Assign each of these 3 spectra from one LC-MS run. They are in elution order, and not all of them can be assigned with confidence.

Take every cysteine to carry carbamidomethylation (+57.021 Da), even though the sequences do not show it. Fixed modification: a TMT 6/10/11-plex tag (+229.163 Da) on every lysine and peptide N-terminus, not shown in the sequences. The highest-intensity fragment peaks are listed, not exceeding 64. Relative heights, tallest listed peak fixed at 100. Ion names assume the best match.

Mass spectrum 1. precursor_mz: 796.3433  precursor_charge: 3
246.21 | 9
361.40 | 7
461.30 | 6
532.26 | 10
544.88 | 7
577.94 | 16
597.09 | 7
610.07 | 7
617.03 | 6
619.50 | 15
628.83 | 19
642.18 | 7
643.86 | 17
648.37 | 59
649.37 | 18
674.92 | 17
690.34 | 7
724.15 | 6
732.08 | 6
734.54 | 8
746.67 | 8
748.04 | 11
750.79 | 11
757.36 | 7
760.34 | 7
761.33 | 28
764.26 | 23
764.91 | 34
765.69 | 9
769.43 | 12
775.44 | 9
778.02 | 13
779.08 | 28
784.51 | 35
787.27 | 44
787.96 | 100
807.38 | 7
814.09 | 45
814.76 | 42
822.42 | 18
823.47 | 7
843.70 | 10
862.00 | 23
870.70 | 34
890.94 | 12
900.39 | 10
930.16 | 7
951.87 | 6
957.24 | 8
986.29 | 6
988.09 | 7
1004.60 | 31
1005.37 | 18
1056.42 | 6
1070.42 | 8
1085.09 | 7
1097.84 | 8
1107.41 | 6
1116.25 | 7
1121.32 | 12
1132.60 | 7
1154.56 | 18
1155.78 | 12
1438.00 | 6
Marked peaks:
246.21: y2
361.40: y3
577.94: b8^2
619.50: b9-18^2
643.86: y12-18^2
648.37: y6
649.37: y6+i
761.33: y7
814.09: b12^2
822.42: b5
823.47: b5+i
870.70: b13^2
1004.60: y9
1132.60: y10
1154.56: b8
Peptide: CDVAM(ox)TCATQNELN(deam)GDDAR - fairly confident

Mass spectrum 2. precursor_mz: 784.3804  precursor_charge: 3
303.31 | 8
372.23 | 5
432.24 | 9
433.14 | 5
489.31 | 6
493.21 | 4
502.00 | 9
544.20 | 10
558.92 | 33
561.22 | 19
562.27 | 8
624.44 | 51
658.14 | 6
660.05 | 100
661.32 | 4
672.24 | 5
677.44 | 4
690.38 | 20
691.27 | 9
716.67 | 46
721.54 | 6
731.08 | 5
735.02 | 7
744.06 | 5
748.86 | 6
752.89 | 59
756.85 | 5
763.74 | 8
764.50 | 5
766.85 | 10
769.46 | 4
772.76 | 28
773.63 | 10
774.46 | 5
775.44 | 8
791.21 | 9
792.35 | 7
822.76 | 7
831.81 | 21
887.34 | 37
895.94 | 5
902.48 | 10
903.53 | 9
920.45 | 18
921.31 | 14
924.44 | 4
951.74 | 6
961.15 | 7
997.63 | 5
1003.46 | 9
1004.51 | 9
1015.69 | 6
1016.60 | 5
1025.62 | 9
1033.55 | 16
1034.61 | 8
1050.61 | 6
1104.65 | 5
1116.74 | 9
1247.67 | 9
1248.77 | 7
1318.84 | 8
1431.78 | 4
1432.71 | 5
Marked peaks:
303.31: y2
372.23: b2
432.24: y3
558.92: b9^2
561.22: y4
562.27: y4+i
624.44: b10^2
660.05: b11^2
690.38: y5
691.27: y5+i
716.67: b12^2
831.81: b14^2
887.34: b15-18^2
895.94: b15^2
902.48: y7-18
920.45: y7
921.31: y7+i
1003.46: b8
1033.55: y8
1034.61: y8+i
1104.65: y9
1116.74: b9
1247.67: b10
1248.77: b10+i
1318.84: b11
1431.78: b12
Peptide: AAQGTTEDLMALQ(deam)TEEEQR - fairly confident

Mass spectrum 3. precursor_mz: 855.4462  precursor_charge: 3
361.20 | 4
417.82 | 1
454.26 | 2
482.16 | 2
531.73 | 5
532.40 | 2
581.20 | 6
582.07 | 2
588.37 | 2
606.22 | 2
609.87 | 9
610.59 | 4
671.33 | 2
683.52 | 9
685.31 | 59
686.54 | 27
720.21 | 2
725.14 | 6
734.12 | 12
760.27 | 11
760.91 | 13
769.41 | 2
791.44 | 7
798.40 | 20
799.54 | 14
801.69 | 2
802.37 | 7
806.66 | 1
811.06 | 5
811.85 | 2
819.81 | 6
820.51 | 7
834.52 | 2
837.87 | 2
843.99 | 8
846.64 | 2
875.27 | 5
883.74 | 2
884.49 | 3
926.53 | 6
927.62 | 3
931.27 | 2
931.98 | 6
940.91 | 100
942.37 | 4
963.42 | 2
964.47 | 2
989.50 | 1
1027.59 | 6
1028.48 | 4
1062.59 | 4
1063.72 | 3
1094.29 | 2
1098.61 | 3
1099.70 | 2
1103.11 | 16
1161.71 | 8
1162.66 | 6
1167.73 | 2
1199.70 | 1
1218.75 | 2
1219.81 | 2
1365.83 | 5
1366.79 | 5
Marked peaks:
361.20: y3
609.87: b9^2
683.52: b10^2
685.31: y6
734.12: b11^2
760.27: b12-18^2
769.41: b12^2
798.40: y7
801.69: y15^2
811.06: b13-18^2
834.52: b5
926.53: y8
927.62: y8+i
940.91: b15^2
963.42: b6
964.47: b6+i
1027.59: y9
1028.48: y9+i
1062.59: b7
1063.72: b7+i
1098.61: y10
1099.70: y10+i
1161.71: b8
1162.66: b8+i
1199.70: y11
1218.75: b9
1219.81: b9+i
1365.83: b10
1366.79: b10+i
Peptide: Q(deam)SPQYEVVGFTATQIPNIEGR - tentative; or QSPQ(deam)YEVVGFTATQIPNIEGR - doubtful

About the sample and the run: The biological material was derived from Paratrimastix pyriformis. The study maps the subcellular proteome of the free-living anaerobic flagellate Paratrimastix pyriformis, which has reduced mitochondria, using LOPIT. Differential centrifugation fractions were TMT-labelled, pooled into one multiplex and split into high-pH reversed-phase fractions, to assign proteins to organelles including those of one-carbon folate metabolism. Digest: trypsin. Fragment spectra were generated by CID and measured on Orbitrap Fusion. The fragment scans are low resolution (about ±0.5 m/z).